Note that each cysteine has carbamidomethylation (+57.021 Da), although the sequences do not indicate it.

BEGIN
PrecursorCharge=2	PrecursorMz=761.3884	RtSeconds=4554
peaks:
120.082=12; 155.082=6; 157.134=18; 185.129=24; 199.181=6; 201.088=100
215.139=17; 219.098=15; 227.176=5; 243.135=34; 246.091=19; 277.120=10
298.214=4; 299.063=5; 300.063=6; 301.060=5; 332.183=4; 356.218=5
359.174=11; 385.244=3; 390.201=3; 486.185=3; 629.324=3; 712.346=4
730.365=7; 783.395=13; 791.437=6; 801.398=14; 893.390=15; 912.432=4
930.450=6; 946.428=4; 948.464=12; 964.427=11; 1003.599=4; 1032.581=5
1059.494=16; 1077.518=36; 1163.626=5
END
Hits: {"ALLSDETAFEIIEA": 0.99}
PTMs: none; Formula: C68H108N14O25; Theoretical neutral mass: 1520.7610 Da; Backbone bonds with an ion: 10 of 13; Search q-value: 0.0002; Source protein: UDP-3-O-acyl-N-acetylglucosamine deacetylase (lpxC, Q57C85); Protein's organism: Brucella abortus; Observed mass: 1520.762 Da; Residues whose order the peaks leave open: A1-L2, D5-E6, E13-A14
Peak labels: F immonium (120.08), a2 (157.13), b2 (185.13), int. LL-28 (199.18), y2-18 (201.09), int. EI-28 (215.14), y2 (219.10), int. LL (227.18), int. EI (243.14), int. FE (277.12), b3 (298.21), y3 (332.18), int. EII (356.22), b4 (385.24), int. FEI (390.20), b6 (629.32), b7-18 (712.35), b7 (730.37), b8-18 (783.40), b8 (801.40), b9-18 (930.45), b9 (948.46), b10-18 (1059.49), b10 (1077.52)

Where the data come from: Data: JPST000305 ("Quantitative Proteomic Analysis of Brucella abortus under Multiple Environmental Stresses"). The sample comes from Brucella abortus. Sample details: strain: 104-M; material: cells. Enzymatic digestion was performed using trypsin. Instrument: Q Exactive.